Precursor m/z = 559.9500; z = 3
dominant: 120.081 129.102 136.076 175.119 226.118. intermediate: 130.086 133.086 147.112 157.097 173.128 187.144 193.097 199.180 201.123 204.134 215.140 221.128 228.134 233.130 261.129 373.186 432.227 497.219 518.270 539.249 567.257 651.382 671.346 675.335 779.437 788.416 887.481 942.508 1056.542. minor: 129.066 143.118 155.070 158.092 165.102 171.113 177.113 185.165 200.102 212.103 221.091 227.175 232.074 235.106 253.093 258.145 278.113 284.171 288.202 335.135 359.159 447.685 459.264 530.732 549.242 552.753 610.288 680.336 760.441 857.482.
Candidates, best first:
- VGAAADHNYQSYILR | firm, 99%
Chemical formula: C74H112N22O23
Calculated mass: 1676.8271 Da
Mass error: +0.7 ppm
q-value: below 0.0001
Order not fixed by the main ion series: V1-G2, A4-H7, S11-I13
Fragment annotation:
129.102,a2
136.076,immonium Y
157.097,b2
158.092,y1-NH3
175.119,y1
200.102,internal-GAA
228.134,b3
288.202,y2
651.382,y5
779.437,y6
942.508,y7
1056.542,y8

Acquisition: Sample: Homo sapiens. Sample details: strain: MO3.13 oligodendroglial cell line; material: cells; treatment: untreated control; medium: DMEM high glucose with 10% FBS. Enzyme used for proteolysis: trypsin. For these measurements the instrument was Q Exactive and fragmentation was done by HCD.